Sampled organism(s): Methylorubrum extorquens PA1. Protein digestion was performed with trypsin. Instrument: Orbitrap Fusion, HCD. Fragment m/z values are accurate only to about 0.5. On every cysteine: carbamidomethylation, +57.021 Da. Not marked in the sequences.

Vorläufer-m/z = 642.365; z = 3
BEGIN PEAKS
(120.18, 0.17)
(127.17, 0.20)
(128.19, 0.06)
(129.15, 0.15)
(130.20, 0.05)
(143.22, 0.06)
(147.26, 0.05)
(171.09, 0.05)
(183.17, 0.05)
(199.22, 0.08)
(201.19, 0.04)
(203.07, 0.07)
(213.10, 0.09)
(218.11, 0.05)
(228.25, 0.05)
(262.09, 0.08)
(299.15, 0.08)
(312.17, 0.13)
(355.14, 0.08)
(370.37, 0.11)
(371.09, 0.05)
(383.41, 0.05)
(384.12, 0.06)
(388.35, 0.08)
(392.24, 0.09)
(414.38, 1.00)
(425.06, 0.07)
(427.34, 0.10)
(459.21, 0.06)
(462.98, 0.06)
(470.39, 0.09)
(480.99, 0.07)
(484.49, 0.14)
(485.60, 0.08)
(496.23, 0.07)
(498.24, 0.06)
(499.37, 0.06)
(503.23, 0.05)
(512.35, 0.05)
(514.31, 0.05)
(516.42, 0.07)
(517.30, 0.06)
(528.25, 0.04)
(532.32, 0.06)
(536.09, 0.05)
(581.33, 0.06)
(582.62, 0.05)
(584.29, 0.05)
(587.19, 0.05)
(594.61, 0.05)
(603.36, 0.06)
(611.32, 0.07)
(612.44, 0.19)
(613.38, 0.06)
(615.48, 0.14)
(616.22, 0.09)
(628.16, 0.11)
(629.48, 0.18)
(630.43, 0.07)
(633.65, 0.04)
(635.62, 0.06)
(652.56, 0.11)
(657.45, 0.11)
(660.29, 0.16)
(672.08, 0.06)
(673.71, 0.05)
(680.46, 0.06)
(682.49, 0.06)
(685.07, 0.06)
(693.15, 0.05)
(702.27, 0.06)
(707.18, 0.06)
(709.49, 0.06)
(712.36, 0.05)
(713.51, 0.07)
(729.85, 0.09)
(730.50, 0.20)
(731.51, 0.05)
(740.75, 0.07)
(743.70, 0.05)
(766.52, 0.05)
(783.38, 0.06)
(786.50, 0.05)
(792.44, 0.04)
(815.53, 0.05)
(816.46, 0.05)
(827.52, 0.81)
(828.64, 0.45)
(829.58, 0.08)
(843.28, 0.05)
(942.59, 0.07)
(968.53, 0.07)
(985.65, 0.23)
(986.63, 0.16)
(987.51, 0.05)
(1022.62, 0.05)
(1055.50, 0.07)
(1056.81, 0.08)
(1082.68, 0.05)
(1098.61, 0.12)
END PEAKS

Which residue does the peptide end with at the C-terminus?
Lysine (K).

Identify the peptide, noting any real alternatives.
KAVAELK[Carbamyl]SDIPDVQAGIK
ID confidence: 0.90

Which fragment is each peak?
- y1-18, 129.15
- y1, 147.26
- b2-17, 183.17
- b4, 370.37
- y4, 388.35
- b7^2, 392.24
- y8^2, 414.38
- b9-18^2, 484.49
- y5, 516.42
- b6, 612.44
- b6 iso1, 613.38
- y6, 615.48
- y12^2, 657.45
- y7, 730.50
- y7 iso1, 731.51
- b7-17, 766.52
- y8, 827.52
- y8 iso1, 828.64
- b9, 985.65
- b9 iso1, 986.63
- b10, 1098.61